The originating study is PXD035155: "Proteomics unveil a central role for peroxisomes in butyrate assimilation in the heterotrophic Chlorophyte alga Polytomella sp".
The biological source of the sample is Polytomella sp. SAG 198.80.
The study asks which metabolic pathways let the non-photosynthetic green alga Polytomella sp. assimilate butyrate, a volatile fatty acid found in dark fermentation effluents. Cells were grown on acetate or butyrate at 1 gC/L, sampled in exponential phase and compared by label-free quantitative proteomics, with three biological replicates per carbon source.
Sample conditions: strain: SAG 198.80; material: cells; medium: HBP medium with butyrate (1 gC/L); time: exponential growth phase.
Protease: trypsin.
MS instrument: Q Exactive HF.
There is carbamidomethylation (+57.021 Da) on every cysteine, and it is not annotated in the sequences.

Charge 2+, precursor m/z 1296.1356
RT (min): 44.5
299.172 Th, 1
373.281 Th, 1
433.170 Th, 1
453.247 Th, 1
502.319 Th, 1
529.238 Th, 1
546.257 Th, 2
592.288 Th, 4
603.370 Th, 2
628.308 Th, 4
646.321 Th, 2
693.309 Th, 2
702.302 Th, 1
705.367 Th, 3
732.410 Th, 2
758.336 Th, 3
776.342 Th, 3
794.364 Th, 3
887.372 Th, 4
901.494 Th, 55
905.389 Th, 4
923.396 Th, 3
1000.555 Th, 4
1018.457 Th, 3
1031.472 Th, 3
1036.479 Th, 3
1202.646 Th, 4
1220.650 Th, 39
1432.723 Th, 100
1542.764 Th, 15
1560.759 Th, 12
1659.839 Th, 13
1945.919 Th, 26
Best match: NIAM(+15.99)TVGNDVQPDGYVPVICGLSR [90%]
Mods: oxidation on M4
Molecular formula: C110H179N31O37S2
Matched intensity: 88%
Bond coverage: 10 of 23
Protein match: 2-isopropylmalate synthase (PPAR00522_LOCUS18002, A0A7S0VD69)
Protein positions: 113-136
Order taken from the database: N1-A3, M4-V6, G7-D9, P12-D13, G14-Y15, P17-V18, C20-R24
Fragment matches:
b3: 299.172
int(PDGY): 433.170
b5-H2O: 529.238
y5: 592.288
b6-H2O: 628.308
b6: 646.321
y6: 705.367
y8: 901.494
y9: 1000.555
b10: 1031.472
y11-H2O: 1202.646
y11: 1220.650
y13: 1432.723
y14-H2O: 1542.764
y14: 1560.759
y15: 1659.839
y18: 1945.919